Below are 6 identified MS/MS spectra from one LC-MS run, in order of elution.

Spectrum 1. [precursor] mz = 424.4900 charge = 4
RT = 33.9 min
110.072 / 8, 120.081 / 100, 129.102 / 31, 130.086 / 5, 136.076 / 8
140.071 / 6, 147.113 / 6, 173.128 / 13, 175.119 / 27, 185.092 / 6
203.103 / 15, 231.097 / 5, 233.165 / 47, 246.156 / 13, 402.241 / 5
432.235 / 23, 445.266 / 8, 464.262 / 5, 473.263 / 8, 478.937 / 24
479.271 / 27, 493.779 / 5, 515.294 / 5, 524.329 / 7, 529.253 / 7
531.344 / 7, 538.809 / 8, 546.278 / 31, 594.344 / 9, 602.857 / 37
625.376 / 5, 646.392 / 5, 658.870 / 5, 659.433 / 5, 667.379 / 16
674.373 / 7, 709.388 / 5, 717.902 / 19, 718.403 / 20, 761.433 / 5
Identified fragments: {"120.081": "immonium F", "233.165": "a2", "602.857": "y9++", "546.278": "y4", "175.119": "y1", "479.271": "y11+++ 13C", "478.937": "y11+++", "432.235": "y3", "718.403": "y11++ 13C", "717.902": "y11++", "667.379": "y10++", "203.103": "internal-TE-CO", "246.156": "y2", "594.344": "y9-NH3++", "538.809": "y8++", "674.373": "y5", "531.344": "internal-KRVF", "529.253": "y4-NH3", "231.097": "internal-TE", "402.241": "y9+++", "658.870": "y10-NH3++", "709.388": "y11-NH3++", "515.294": "internal-TEKR"}
Call: FITEKRVFKNWAR
How sure: 0.99

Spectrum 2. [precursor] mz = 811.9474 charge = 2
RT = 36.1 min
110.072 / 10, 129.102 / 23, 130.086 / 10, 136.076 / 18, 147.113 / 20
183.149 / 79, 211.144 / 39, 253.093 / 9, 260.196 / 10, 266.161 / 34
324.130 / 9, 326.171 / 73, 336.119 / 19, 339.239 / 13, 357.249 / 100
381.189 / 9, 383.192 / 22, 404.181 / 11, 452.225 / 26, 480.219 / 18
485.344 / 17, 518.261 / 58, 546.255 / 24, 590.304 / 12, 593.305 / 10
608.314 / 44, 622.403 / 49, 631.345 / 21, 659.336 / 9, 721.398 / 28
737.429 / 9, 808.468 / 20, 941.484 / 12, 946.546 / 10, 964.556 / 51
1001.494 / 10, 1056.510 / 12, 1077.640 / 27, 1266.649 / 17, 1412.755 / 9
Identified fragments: {"357.249": "y3", "183.149": "a2", "326.171": "b3", "518.261": "a5", "964.556": "y9", "622.403": "y5", "211.144": "b2", "266.161": "internal-HK", "1077.640": "y10", "452.225": "internal-ADHK", "546.255": "b5", "129.102": "y1-H2O", "383.192": "b4", "631.345": "a6", "147.113": "y1", "808.468": "y7", "336.119": "internal-DGY", "136.076": "immonium Y", "485.344": "y4", "1266.649": "b12", "339.239": "y3-H2O", "110.072": "immonium H", "260.196": "y2", "1001.494": "b10", "946.546": "y9-H2O", "130.086": "y1-NH3", "324.130": "internal-ADH", "737.429": "y6", "659.336": "b6", "381.189": "internal-DHK", "1412.755": "y13", "253.093": "internal-DH"}
Call: PLDGYLGVADHKPLK
How sure: 0.99

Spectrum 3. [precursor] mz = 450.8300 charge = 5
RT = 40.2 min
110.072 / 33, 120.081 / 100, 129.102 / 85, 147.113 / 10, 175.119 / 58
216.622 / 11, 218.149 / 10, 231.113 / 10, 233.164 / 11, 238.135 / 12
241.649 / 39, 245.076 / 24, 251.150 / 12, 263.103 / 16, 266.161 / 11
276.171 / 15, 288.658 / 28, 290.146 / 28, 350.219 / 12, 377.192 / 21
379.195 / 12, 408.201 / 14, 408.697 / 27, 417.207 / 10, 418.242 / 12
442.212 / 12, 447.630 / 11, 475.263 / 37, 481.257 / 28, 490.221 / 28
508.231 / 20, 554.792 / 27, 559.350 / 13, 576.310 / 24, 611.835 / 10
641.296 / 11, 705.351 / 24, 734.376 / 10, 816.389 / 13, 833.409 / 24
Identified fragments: {"120.081": "immonium F", "175.119": "y1", "475.263": "y4", "110.072": "immonium H", "288.658": "y5++", "481.257": "y8++", "290.146": "y2", "408.697": "y7-NH3++", "554.792": "y9++", "833.409": "y7", "245.076": "internal-DE", "576.310": "y5", "705.351": "y6", "263.103": "internal-FD", "276.171": "internal-FK", "408.201": "y7-H2O++", "816.389": "y7-NH3", "238.135": "y4++", "418.242": "y3", "379.195": "b3-H2O", "442.212": "b7-NH3++", "266.161": "b2", "417.207": "y7++"}
Call: HKMLQFDELFKQETGKDR
How sure: 0.98

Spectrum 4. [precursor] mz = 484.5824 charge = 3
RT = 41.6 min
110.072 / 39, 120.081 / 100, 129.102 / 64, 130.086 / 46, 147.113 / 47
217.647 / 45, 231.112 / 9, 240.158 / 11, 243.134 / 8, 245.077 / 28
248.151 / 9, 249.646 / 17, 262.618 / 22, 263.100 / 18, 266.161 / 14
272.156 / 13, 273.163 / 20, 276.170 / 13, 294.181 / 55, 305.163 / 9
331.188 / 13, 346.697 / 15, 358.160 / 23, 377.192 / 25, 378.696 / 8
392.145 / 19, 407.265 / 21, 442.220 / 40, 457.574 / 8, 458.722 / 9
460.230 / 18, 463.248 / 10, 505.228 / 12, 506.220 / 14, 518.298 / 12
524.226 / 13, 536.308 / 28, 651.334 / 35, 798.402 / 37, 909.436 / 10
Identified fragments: {"120.081": "immonium F", "129.102": "y1-H2O", "294.181": "y2", "147.113": "y1", "130.086": "y1-NH3", "110.072": "immonium H", "798.402": "y6", "651.334": "y5", "245.077": "internal-DE", "536.308": "y4", "358.160": "internal-DEL", "407.265": "y3", "392.145": "internal-FDE", "266.161": "b2", "276.170": "y2-H2O", "518.298": "y4-H2O", "505.228": "internal-FDEL", "909.436": "y7-NH3", "463.248": "prec-CH4SO+++", "248.151": "b2-H2O", "458.722": "b7++", "243.134": "internal-EL"}
Call: HKM(+15.99)LQFDELFK
How sure: 0.99

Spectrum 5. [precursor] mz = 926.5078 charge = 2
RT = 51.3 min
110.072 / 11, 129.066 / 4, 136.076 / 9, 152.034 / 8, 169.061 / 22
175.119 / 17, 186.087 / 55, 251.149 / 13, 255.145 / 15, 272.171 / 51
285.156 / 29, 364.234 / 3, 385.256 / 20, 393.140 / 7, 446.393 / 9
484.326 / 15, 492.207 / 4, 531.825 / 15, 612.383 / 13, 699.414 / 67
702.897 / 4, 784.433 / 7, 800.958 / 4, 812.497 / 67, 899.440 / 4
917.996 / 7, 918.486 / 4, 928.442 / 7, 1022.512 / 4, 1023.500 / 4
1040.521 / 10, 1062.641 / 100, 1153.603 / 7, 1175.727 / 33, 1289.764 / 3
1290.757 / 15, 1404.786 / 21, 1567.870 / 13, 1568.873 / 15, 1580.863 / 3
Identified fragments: {"1062.641": "y9", "699.414": "y6", "812.497": "y7", "186.087": "b2", "272.171": "y2", "1175.727": "y10", "285.156": "b3", "169.061": "b2-NH3", "1404.786": "y12", "385.256": "y3", "175.119": "y1", "531.825": "y9++", "255.145": "y2-NH3", "1290.757": "y11", "484.326": "y4", "1568.873": "y13 13C", "1567.870": "y13", "612.383": "y5", "251.149": "internal-LH", "110.072": "immonium H", "1040.521": "b9", "136.076": "immonium Y", "393.140": "internal-YNN(+0.98)", "1153.603": "b10", "917.996": "prec-NH3++", "784.433": "y13++", "702.897": "y12++", "1022.512": "b9-H2O", "492.207": "internal-VYNN(+0.98)", "364.234": "internal-LHL"}
Call: GQVYNN(+0.98)LHLLSQVLPR
How sure: 0.85
Not ruled out: GQVYN(+0.98)NLHLLSQVLPR, 0.10

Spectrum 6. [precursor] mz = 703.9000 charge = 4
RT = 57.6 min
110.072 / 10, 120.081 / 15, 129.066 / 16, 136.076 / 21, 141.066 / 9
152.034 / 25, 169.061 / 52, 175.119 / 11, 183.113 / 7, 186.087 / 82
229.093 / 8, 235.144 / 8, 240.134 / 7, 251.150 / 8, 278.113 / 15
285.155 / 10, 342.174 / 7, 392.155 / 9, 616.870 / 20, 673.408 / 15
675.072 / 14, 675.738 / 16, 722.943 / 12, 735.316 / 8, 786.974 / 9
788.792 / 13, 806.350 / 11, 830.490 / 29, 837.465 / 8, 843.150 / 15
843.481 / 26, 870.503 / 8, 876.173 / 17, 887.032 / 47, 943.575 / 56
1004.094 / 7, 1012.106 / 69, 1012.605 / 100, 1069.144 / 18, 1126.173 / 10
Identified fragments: {"1012.605": "y17++ 13C", "186.087": "b2", "1012.106": "y17++", "943.575": "y16++", "169.061": "b2-NH3", "887.032": "y15++", "830.490": "y14++", "843.481": "y21+++ 13C", "136.076": "immonium Y", "616.870": "y10++", "876.173": "y22+++", "278.113": "internal-YN", "843.150": "y21+++", "120.081": "immonium F", "673.408": "y11++", "675.072": "y17+++", "788.792": "y20+++", "722.943": "y12++", "175.119": "y1", "285.155": "b3", "110.072": "immonium H", "392.155": "internal-YNN", "786.974": "y13++", "251.150": "internal-LH", "229.093": "internal-NN", "342.174": "internal-NNL"}
Call: GQVYNNLHLLSQVLPRLKAFMITR via the M+1 peak
How sure: 0.90

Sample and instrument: The origin of the sample is Homo sapiens. Enzyme: trypsin. Fragmentation type: HCD.